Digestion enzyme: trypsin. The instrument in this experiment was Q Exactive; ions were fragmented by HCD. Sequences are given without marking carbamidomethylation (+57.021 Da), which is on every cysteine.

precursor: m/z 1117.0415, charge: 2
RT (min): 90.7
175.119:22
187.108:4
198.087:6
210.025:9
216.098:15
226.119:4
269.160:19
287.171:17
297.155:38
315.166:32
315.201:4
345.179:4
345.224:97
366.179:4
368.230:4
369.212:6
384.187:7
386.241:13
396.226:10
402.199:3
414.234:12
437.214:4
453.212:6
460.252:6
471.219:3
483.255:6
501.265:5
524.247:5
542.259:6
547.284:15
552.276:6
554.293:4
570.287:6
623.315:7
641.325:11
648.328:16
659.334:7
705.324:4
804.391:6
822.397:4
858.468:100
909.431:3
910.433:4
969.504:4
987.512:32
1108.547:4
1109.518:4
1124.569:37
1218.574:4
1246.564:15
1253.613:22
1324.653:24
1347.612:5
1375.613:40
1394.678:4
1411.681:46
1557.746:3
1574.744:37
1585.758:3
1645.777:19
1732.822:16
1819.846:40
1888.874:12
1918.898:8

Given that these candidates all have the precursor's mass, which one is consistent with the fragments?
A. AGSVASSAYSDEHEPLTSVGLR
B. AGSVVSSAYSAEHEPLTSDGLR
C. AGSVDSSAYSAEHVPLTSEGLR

B, which is AGSVVSSAYSAEHEPLTSDGLR.

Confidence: 0.99
Interpreted peaks: 175.119 is y1, 187.108 is SV internal, 198.087 is b3-H2O, 216.098 is b3, 287.171 is a4, 297.155 is b4-H2O, 315.166 is b4, 345.179 is VSSA internal, 345.224 is y3, 386.241 is a5, 396.226 is b5-H2O, 414.234 is b5, 460.252 is y4, 483.255 is b6-H2O, 501.265 is b6, 547.284 is y5, 570.287 is b7-H2O, 641.325 is b8-H2O, 648.328 is y6, 659.334 is b8, 804.391 is b9-H2O, 822.397 is b9, 858.468 is y8, 909.431 is b10, 910.433 is y17^2, 969.504 is y9-H2O, 987.512 is y9, 1109.518 is b12, 1124.569 is y10, 1218.574 is a13, 1246.564 is b13, 1253.613 is y11, 1324.653 is y12, 1347.612 is a14, 1375.613 is b14, 1411.681 is y13, 1557.746 is a16, 1574.744 is y14, 1585.758 is b16, 1645.777 is y15, 1732.822 is y16, 1819.846 is y17, 1888.874 is b19, 1918.898 is y18